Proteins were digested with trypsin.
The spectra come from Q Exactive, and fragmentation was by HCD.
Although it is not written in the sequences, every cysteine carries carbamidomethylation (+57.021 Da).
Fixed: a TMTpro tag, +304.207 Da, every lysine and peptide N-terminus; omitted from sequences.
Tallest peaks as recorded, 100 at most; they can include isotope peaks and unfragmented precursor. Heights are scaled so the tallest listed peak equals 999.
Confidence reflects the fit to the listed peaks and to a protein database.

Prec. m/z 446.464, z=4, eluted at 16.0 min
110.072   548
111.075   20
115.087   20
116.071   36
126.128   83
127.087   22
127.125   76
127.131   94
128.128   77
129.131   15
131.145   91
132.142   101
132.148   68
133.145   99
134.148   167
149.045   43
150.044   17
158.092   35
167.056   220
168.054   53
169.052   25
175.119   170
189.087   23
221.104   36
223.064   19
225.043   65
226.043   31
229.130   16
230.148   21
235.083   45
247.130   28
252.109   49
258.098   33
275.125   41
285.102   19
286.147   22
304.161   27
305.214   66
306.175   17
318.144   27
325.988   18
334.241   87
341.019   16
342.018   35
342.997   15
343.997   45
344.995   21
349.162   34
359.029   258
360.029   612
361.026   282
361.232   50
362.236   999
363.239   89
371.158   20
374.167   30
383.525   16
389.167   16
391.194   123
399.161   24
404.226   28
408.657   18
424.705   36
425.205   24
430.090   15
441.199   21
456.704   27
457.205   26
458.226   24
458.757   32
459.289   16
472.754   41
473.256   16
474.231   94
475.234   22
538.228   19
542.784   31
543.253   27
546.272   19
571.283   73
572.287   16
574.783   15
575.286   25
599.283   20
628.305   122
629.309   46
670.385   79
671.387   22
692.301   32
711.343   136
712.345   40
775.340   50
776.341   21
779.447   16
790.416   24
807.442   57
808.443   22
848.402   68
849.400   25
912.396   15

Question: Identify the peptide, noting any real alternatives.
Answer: GPPNHHM(ox)GPM(ox)SER
Reliability: confident

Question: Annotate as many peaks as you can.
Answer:
m/z 175.119: y1
m/z 304.161: y2
m/z 391.194: y3
m/z 538.228: y4
m/z 318.144: y5(2+)
m/z 692.301: y6
m/z 362.236: b1
m/z 459.289: b2
m/z 670.385: b4
m/z 807.442: b5
m/z 404.226: b5(2+)
m/z 472.754: b6(2+)
m/z 546.272: b7(2+)
m/z 574.783: b8(2+)
m/z 383.525: b8(3+)
m/z 158.092: y1-NH3
m/z 374.167: y3-NH3
m/z 474.231: y4-CH4SO
m/z 571.283: y5-CH4SO
m/z 286.147: y5-CH4SO(2+)
m/z 628.305: y6-CH4SO
m/z 775.340: y7-CH4SO
m/z 912.396: y8-CH4SO
m/z 790.416: b5-NH3
m/z 334.241: a1
m/z 779.447: a5
m/z 247.130: internal HH-CO
m/z 252.109: internal NH
m/z 275.125: internal HH
m/z 285.102: internal HM(ox)
m/z 349.162: internal PNH
m/z 389.167: internal NHH
m/z 110.072: immonium H
m/z 305.214: cleaved tag
m/z 126.128: reporter ion
m/z 127.125: reporter ion
m/z 127.131: reporter ion
m/z 128.128: reporter ion
m/z 129.131: reporter ion
m/z 131.145: reporter ion
m/z 132.142: reporter ion
m/z 132.148: reporter ion
m/z 133.145: reporter ion
m/z 134.148: reporter ion
m/z 111.075: immonium H M+1
m/z 363.239: b1 M+1
m/z 473.256: b6(2+) M+1
m/z 475.234: y4-CH4SO M+1
m/z 572.287: y5-CH4SO M+1
m/z 629.309: y6-CH4SO M+1
m/z 671.387: b4 M+1
m/z 776.341: y7-CH4SO M+1
m/z 808.443: b5 M+1